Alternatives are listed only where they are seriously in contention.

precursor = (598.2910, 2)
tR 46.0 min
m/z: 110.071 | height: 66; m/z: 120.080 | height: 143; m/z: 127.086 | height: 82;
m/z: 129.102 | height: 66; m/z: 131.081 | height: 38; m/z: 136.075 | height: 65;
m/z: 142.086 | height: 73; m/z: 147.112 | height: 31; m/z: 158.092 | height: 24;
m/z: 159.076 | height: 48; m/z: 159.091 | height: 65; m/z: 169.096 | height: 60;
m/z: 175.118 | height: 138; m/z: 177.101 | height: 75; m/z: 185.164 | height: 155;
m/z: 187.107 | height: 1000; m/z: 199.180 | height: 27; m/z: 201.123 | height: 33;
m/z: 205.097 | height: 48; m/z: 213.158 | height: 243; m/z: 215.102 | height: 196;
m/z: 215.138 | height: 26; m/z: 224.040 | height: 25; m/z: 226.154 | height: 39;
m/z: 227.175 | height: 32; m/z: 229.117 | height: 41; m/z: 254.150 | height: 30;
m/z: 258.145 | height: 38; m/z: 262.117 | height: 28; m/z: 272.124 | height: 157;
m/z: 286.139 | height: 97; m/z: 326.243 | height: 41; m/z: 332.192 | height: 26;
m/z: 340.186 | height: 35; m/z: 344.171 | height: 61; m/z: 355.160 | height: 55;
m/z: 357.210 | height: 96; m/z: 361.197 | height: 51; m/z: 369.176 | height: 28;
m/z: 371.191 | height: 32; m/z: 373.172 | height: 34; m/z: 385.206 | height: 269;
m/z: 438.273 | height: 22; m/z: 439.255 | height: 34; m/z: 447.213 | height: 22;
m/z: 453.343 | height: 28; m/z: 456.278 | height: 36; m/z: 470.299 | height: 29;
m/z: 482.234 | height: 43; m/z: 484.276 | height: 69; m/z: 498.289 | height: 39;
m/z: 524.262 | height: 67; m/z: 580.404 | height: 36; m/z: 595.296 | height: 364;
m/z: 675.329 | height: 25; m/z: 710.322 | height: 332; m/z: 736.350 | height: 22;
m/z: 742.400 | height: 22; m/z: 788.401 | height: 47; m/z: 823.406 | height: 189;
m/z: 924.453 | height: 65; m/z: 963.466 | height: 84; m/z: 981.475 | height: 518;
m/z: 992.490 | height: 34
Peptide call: DVGTLDAYWR - 0.99
Modifications: none
Elemental formula: C54H78N14O17
Monoisotopic mass: 1194.5669 Da
Mass error: +0.4 ppm
Explained intensity: 62%
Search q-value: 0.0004
Measured neutral mass: 1194.567 Da
Peak assignments:
y1	175.118
y2	361.197
y3	524.262
y4	595.296
y5	710.322
y6	823.406
y7	924.453
y8	981.475
b2	215.102
b3	272.124
b4	373.172
y1-NH3	158.092
y2-NH3	344.171
y8-H2O	963.466
y8-H2O++	482.234
b4-H2O	355.160
a2	187.107
GT-CO internal	131.081
GT internal	159.076
LD-CO internal	201.123
TL internal	215.138
LD internal	229.117
VGT internal	258.145
immonium Y	136.075
immonium W	159.091

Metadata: Digestion was done with trypsin. Instrument of acquisition: Q Exactive HF.